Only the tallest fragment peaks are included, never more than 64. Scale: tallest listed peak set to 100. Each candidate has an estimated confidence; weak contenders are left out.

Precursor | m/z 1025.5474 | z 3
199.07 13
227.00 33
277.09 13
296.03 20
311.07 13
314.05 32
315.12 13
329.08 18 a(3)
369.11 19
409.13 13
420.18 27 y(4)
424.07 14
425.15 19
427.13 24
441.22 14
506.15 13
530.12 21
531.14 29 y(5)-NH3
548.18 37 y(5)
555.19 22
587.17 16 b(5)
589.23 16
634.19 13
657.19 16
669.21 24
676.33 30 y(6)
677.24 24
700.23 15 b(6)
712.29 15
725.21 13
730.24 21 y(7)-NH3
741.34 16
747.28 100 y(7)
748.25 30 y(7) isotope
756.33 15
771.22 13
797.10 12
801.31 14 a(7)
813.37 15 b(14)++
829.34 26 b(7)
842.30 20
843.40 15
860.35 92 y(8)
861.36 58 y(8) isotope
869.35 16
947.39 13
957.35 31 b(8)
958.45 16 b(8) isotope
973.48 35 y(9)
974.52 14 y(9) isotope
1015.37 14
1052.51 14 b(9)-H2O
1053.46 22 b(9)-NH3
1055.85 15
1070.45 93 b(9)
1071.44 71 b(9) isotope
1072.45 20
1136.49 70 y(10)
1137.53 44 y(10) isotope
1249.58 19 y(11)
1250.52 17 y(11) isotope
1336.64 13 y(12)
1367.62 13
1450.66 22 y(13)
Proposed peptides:
- KVEETLEQLPESLQNSLYILAQQATTK [99%]
Modified residues: none
Calculated monoisotopic mass: 3073.6183 Da
Mass error: +0.7 ppm
Matched intensity: 63%
Cleavages seen: 15 of 26
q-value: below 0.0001
Protein match: Uncharacterized protein (Tery_3476, Q10YV8)
Protein positions: 300-326
Order not fixed by the main ion series: K1-T5, P10-Q14, A24-K27

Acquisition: This sample is of Trichodesmium erythraeum IMS101 origin. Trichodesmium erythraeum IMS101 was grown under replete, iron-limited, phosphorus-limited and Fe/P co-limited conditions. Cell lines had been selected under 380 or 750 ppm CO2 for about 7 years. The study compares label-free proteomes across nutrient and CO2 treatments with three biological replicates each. Enzyme used for proteolysis: trypsin. The peptides were measured on Orbitrap Fusion. Fragments were measured at unit resolution, so match them within 0.5 m/z.